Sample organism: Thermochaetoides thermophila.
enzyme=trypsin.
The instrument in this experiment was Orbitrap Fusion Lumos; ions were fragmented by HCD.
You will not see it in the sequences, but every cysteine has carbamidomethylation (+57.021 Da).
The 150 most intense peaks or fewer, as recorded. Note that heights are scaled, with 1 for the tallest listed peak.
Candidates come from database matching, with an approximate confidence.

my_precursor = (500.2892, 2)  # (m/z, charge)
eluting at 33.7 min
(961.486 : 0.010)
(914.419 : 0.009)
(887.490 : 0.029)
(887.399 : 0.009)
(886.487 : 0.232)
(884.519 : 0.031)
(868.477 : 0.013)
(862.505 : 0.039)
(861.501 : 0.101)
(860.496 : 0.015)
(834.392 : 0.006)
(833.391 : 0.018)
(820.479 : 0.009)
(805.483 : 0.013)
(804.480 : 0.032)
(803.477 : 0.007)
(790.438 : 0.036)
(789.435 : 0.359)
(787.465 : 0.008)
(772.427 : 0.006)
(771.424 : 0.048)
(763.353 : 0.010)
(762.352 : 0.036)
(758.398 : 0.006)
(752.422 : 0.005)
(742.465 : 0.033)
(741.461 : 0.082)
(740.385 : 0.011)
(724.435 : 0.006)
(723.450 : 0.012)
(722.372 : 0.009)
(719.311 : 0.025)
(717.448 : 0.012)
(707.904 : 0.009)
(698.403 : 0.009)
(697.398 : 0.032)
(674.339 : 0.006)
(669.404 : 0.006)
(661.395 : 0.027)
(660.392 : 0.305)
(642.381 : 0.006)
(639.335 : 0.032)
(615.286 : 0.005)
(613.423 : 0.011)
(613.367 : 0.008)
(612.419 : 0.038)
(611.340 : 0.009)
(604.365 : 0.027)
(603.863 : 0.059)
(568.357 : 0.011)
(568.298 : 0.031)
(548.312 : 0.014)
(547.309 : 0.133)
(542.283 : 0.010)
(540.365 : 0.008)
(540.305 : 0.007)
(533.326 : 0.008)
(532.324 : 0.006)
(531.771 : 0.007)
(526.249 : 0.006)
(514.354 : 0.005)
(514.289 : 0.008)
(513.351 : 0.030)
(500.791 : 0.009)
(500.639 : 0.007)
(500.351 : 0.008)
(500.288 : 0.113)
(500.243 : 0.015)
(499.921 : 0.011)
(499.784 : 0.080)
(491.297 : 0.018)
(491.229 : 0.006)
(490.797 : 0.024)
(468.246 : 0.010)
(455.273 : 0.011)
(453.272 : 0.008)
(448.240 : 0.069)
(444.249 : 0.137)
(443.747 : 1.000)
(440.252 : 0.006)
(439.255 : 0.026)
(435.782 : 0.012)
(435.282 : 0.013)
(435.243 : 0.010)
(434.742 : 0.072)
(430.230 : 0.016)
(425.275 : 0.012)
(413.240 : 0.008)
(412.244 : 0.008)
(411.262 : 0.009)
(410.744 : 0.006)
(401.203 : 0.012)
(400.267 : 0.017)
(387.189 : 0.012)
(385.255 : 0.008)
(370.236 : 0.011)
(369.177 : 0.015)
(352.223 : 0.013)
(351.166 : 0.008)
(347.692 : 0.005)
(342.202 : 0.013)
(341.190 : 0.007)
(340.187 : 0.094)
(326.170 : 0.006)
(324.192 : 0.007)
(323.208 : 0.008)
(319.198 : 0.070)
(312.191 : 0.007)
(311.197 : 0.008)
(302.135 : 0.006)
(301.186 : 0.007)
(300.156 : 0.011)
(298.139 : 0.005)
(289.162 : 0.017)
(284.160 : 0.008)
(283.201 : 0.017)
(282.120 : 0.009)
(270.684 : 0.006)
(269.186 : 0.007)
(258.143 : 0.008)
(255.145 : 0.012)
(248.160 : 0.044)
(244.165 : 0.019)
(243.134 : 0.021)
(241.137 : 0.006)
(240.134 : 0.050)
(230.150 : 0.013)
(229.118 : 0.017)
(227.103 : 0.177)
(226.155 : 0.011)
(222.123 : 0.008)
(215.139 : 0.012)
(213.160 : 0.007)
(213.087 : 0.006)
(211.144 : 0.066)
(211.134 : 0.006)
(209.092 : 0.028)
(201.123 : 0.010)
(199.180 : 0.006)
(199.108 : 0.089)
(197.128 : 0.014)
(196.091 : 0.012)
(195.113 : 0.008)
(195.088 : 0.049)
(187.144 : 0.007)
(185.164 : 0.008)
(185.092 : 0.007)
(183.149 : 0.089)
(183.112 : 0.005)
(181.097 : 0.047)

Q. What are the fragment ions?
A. 443.747 (y8(2+)) | 789.435 (y7) | 660.392 (y6) | 886.487 (y8) | 227.103 (internal PE) | 444.249 (y8(2+) M+1) | 547.309 (y5) | 500.288 (prec(2+)) | 340.187 (b3) | 199.108 (internal PE-CO) | 183.149 (a2) | 434.742 (y8-H2O(2+)) | 319.198 (y3) | 448.240 (y4) | 211.144 (b2) | 771.424 (y7-H2O) | 248.160 (y2) | 790.438 (y7 M+1) | 639.335 (internal PEIVEA) | 568.298 (internal PEIVE) | 887.490 (y8 M+1) | 209.092 (internal PE-H2O) | 661.395 (y6 M+1) | 439.255 (internal PEIV) | 243.134 (internal EI) | 229.118 (internal VE) | 430.230 (y4-H2O) | 548.312 (y5 M+1) | 342.202 (internal EIV) | 230.150 (y2-H2O) | 868.477 (y8-H2O) | 401.203 (internal VEAT) | 215.139 (internal EI-CO) | 425.275 (a4) | 300.156 (internal VEA) | 201.123 (internal VE-CO) | 435.243 (y8-H2O(2+) M+1) | 500.791 (prec(2+) M+1) | 453.272 (b4) | 185.164 (internal IV-CO) | 413.240 (internal IVEA) | 213.160 (internal IV) | 324.192 (internal EIV-H2O) | 341.190 (b3 M+1) | 312.191 (a3) | 301.186 (y3-H2O) | 642.381 (y6-H2O) | 772.427 (y7-H2O M+1) | 302.135 (internal EAT) | 752.422 (b7)

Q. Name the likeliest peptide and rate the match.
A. LPEIVEATK
Reliability: 0.99
Likely co-fragmented peptide: HGSLAFLPR/2 at m/z 499.28, with 195.088 (b2) | 282.120 (b3) | 385.255 (y3) | 532.324 (y4) | 803.477 (y7) | 860.496 (y8)